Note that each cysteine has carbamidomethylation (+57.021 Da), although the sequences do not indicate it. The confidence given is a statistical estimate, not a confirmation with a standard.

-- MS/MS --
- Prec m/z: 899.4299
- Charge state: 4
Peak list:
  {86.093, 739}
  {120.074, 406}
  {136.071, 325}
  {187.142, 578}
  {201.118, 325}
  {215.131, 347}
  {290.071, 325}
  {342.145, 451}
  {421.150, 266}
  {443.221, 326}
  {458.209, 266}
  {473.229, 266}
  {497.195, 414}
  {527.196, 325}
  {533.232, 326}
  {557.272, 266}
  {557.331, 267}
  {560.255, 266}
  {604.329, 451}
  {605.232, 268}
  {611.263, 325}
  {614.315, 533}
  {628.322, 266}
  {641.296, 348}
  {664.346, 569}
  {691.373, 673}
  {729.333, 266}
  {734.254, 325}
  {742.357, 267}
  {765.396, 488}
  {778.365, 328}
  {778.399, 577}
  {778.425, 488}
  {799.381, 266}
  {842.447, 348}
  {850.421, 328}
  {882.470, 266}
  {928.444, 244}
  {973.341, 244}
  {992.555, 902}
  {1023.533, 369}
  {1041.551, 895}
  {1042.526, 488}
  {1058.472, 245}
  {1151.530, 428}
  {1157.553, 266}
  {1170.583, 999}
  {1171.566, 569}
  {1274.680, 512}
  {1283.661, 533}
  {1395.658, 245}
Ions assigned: 1170.583 (b10) | 1041.551 (b9) | 691.373 (y7) | 778.399 (y8) | 664.346 (b6) | 1283.661 (b11) | 765.396 (b7) | 604.329 (y6) | 1023.533 (b9-H2O) | 473.229 (EEIT internal) | 928.444 (b8)
Candidates:
1) GLIDHQTYLELSEQECEWEEITISSSDGVVK (confidence 90%)
Calculated monoisotopic mass: 3593.6719 Da
Intensity explained: 29%
Species: Homo sapiens

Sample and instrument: Species: Homo sapiens. The proteins were cleaved with trypsin. MS instrument: TripleTOF 5600.